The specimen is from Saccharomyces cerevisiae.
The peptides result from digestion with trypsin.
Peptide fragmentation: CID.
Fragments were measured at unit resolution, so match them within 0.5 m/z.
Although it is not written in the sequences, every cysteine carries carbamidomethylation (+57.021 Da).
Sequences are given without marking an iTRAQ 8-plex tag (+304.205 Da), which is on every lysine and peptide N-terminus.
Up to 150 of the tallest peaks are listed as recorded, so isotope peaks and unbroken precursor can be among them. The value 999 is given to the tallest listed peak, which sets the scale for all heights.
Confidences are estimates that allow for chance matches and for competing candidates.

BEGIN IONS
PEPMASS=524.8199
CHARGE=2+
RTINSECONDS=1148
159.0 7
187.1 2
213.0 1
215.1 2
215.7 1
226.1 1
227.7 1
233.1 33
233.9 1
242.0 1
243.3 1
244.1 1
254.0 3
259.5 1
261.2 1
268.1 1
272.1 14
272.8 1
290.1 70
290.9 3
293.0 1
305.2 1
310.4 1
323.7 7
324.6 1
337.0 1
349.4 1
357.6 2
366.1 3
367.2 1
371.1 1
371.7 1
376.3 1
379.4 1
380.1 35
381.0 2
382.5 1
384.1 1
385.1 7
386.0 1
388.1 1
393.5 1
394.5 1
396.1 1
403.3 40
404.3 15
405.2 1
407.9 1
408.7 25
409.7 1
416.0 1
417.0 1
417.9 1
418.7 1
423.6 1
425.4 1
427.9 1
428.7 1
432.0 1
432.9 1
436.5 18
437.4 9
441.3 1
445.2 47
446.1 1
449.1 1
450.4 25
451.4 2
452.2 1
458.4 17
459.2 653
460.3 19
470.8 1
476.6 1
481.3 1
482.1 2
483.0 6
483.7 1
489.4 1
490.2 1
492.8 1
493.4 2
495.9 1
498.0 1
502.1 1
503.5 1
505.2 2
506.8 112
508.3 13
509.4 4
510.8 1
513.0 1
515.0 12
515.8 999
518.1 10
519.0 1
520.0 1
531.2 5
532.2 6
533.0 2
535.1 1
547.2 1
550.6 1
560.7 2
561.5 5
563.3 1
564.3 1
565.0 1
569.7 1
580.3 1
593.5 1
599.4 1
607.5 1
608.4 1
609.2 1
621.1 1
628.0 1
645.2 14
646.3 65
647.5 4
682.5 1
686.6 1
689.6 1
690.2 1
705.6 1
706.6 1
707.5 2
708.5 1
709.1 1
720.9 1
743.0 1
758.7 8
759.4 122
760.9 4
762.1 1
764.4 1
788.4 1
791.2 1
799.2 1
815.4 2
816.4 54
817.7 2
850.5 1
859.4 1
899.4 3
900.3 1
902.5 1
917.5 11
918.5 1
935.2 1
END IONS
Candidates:
1) VNQIGTL (very strong)
Chemical formula: C39[13C]7H81N12[15N]O14; Calculated mass: 1047.6231 Da; Precursor mass error: +2.0 ppm; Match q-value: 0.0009; Measured neutral mass: 1047.625 Da; Peptide ends: one end was not made by the enzyme; Stretches of unproven order: V1-Q3, T6-L7
Annotated peaks:
233.1  y_2
290.1  y_3
403.3  y_4
404.3  y_4 isotope
515.8  p-H2O++
646.3  b_3
759.4  b_4
816.4  b_5